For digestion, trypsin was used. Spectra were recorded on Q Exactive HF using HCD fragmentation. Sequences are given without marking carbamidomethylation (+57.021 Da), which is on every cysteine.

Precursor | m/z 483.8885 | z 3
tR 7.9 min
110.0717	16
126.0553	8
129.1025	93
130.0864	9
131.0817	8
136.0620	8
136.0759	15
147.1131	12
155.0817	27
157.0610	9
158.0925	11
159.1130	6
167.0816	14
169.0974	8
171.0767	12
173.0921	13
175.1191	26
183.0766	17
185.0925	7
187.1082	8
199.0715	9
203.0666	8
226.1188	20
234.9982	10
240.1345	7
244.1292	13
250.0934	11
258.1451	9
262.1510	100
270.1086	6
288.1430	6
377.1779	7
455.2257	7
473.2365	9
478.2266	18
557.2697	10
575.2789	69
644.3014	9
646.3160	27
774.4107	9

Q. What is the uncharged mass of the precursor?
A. The value is 1448.644 Da, the product of (m/z − 1.00728) and 3.

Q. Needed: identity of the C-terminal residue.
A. R, arginine.

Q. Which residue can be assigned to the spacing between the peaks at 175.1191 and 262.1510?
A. A residue mass of 87.0320, that of serine (S), matches the observed gap of 87.0319.

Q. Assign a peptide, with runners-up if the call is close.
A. EASDGTDKAPTDSR (firm)

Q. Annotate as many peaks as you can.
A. 262.15 (y2), 575.28 (y5), 646.32 (y6), 175.12 (y1), 478.23 (y4), 183.08 (b2-18), 173.09 (a2), 244.13 (internal-DK), 158.09 (y1-17), 557.27 (y5-18), 774.41 (y7), 169.10 (internal-AP), 203.07 (internal-SD), 377.18 (y3), 270.11 (b3-18), 288.14 (y5(2+))

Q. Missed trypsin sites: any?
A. It contains 1, located after K8.

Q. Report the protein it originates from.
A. Liprin-beta-1 (Ppfibp1, Q8C8U0), residues 442 to 455.